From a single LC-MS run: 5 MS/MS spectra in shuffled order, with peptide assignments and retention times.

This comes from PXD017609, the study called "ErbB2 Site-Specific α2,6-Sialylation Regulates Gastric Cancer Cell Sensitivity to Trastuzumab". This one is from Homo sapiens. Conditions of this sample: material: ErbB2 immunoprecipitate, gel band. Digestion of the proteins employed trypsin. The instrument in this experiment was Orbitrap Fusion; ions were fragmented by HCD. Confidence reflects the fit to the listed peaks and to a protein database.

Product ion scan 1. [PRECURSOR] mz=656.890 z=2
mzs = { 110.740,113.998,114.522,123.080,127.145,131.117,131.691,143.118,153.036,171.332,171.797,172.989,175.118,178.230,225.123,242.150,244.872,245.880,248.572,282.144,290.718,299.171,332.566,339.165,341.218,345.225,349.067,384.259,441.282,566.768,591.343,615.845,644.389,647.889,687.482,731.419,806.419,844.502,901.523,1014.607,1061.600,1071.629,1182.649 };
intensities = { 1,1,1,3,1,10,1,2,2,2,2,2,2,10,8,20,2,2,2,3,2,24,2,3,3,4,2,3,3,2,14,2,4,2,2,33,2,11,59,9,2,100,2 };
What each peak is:
y1: 175.12
b2-NH3: 225.12
b2: 242.15
b3-NH3: 282.14
b3: 299.17
GLGI internal: 341.22
y3: 345.23
y4-NH3: 441.28
y11-H2O 2+: 591.34
y5: 644.39
precursor-H2O 2+: 647.89
y6: 731.42
y7: 844.50
y8: 901.52
y9: 1014.61
y10: 1071.63
Leading candidate: LQGLGISWLGLR (confidence 0.99)
tR = 39.6 min

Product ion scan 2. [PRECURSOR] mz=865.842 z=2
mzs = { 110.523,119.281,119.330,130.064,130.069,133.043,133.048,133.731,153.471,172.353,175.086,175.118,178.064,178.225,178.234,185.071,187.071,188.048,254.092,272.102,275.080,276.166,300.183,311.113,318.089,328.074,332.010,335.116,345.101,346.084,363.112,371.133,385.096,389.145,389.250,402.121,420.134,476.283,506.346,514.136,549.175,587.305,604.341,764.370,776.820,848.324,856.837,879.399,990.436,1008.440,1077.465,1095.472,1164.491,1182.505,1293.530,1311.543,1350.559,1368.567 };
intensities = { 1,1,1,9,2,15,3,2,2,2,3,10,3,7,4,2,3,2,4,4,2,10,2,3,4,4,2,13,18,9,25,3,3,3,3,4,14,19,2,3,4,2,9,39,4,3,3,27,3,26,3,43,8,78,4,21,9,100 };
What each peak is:
a1: 133.04
y1: 175.12
GE internal: 187.07
y2: 276.17
a2: 335.12
b2-H2O: 345.10
b2: 363.11
W[+15.9949]GE-H2O internal: 371.13
W[+15.9949]GE internal: 389.15
y3: 389.25
b3-H2O: 402.12
b3: 420.13
y4: 476.28
b4: 549.18
y5: 604.34
y6: 764.37
y13-H2O 2+: 776.82
precursor-H2O 2+: 856.84
y7: 879.40
y8-H2O: 990.44
y8: 1008.44
y9-H2O: 1077.47
y9: 1095.47
y10-H2O: 1164.49
y10: 1182.51
y11-H2O: 1293.53
y11: 1311.54
y12-H2O: 1350.56
y12: 1368.57
Leading candidate: C[+57.0215]W[+15.9949]GESSEDC[+57.0215]QSLTR (confidence 0.90)
tR = 17.2 min

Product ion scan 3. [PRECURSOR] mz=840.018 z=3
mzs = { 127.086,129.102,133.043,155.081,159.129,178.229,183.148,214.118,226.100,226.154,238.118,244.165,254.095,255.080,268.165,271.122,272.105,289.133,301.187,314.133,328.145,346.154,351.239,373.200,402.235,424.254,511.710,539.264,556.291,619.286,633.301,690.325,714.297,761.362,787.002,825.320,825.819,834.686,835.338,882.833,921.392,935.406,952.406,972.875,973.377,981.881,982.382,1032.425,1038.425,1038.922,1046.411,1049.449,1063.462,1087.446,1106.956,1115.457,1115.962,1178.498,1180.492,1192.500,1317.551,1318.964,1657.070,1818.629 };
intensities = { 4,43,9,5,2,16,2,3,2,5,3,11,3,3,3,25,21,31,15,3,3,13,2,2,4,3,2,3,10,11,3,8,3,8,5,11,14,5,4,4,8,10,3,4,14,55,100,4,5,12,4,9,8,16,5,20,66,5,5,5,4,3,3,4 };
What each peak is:
GP-CO internal: 127.09
y1-H2O: 129.10
a1: 133.04
GP internal: 155.08
y2-H2O: 226.15
y2: 244.17
GPL internal: 268.17
b2-H2O: 271.12
b2-NH3: 272.11
b2: 289.13
y3: 301.19
PTD internal: 314.13
b3-H2O: 328.15
b3: 346.15
y4: 402.24
b5-NH3: 539.26
b5: 556.29
y6: 619.29
y7: 690.33
y8: 761.36
y14 2+: 825.32
y14 2+ iso1: 825.82
y15 2+: 882.83
y9: 935.41
y17-H2O 2+: 972.88
y17-NH3 2+: 973.38
y17 2+: 981.88
y17 2+ iso1: 982.38
y18 2+: 1038.43
y10: 1063.46
y20-NH3 2+: 1106.96
y20 2+: 1115.46
y11: 1192.50
Leading candidate: C[+57.0215]KGPLPTDC[+57.0215]C[+57.0215]HEQC[+71.0371]AAGC[+57.0215]TGPK (confidence 0.90)
tR = 14.9 min

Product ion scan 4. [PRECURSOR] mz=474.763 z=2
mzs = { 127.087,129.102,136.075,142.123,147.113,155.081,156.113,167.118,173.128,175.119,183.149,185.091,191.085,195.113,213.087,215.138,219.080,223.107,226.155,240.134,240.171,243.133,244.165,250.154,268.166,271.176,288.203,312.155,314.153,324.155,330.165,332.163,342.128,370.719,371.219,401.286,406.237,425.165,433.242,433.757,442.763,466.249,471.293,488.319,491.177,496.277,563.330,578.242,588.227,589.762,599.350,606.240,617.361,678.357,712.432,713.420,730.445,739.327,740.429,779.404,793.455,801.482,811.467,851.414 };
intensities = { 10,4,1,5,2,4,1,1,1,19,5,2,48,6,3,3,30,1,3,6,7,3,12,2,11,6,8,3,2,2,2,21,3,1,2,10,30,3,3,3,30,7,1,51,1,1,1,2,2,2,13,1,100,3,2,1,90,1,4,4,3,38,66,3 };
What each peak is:
b2-CH4SO: 155.08
y1: 175.12
a2: 191.09
LE-CO internal: 215.14
b2: 219.08
LE internal: 243.13
b3-CH4SO: 268.17
y2-NH3: 271.18
y2: 288.20
LES-H2O internal: 312.16
b3-H2O: 314.15
LES internal: 330.17
b3: 332.16
y3: 401.29
precursor-CH4SO 2+: 442.76
precursor-NH3 2+: 466.25
y4-NH3: 471.29
y4: 488.32
y5-H2O: 599.35
y5: 617.36
y6-H2O: 712.43
y6-NH3: 713.42
y6: 730.45
y7: 801.48
Leading candidate: M[+15.9949]ALESILR (confidence 0.99)
tR = 25.9 min

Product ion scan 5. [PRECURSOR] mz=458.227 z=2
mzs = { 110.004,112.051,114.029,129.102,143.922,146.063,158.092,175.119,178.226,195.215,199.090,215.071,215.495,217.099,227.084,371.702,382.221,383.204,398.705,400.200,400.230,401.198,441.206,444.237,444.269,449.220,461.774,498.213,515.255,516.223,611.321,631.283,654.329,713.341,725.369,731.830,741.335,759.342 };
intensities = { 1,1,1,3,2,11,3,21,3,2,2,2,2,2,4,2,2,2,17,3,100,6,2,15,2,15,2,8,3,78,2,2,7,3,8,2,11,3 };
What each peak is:
a1: 146.06
y1-NH3: 158.09
y1: 175.12
a2: 217.10
b2-H2O: 227.08
y6 2+: 371.70
y3-H2O: 382.22
y3-NH3: 383.20
y3: 400.23
b3: 401.20
precursor-H2O 2+: 449.22
b4-H2O: 498.21
y4: 515.26
b4: 516.22
y5-NH3: 654.33
a6: 713.34
y6-NH3: 725.37
b6: 741.34
Leading candidate: [+42.0106]-MARDPQR (confidence 0.90)
tR = 12.5 min